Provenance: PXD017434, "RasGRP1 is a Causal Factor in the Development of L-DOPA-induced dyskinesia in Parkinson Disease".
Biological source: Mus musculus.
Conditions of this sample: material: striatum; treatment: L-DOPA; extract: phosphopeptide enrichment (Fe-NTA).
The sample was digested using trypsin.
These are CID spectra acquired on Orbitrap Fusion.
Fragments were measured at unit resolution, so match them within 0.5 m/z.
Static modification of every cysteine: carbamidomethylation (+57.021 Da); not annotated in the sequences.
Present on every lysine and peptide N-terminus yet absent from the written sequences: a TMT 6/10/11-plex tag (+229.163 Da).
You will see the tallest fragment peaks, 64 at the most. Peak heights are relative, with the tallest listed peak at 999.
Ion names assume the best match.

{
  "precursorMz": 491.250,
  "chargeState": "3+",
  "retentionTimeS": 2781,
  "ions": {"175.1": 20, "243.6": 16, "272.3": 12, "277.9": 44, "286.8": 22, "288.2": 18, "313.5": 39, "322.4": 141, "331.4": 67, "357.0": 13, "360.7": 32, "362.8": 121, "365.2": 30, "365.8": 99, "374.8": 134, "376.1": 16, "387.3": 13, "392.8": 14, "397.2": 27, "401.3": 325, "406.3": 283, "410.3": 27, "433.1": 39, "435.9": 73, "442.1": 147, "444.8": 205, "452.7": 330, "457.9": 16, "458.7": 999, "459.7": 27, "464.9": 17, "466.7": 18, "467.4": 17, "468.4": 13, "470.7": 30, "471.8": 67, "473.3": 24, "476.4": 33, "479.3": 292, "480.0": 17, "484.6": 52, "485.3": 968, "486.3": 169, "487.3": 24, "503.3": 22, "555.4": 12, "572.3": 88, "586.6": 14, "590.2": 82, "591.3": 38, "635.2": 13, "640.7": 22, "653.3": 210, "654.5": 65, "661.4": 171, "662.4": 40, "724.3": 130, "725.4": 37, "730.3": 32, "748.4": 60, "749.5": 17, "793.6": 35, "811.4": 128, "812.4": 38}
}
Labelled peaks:
* 458.7 = prec-H3PO4³⁺
* 401.3 = b7-H2O²⁺
* 406.3 = y7²⁺
* 653.3 = y5
* 444.8 = b8-H3PO4²⁺
* 661.4 = b5
* 442.1 = y8²⁺
* 374.8 = b6²⁺
* 724.3 = y6
* 811.4 = y7
* 362.8 = y6²⁺
* 365.8 = b6-H2O²⁺
* 572.3 = b4-H2O
* 590.2 = b4
* 654.5 = y5 isotope
* 748.4 = b6
* 662.4 = b5 isotope
* 591.3 = b4 isotope
* 812.4 = y7 isotope
* 725.4 = y6 isotope
* 410.3 = b7²⁺
* 503.3 = b3
* 175.1 = y1
* 749.5 = b6 isotope
* 555.4 = y5-H3PO4
Hits:
1. TATSASAS[Phospho]PTLR - very strong
Mods: phosphorylation on S8 | Chemical formula: C55[13C]4H104N16[15N]O24P | Calculated mass: 1470.7282 Da | Explained intensity: 55% | Backbone bonds with an ion: 6 of 11 | Protein: Auxilin (Dnajc6, Q80TZ3) | Location: 588-599 | Measured neutral mass: 1470.728 Da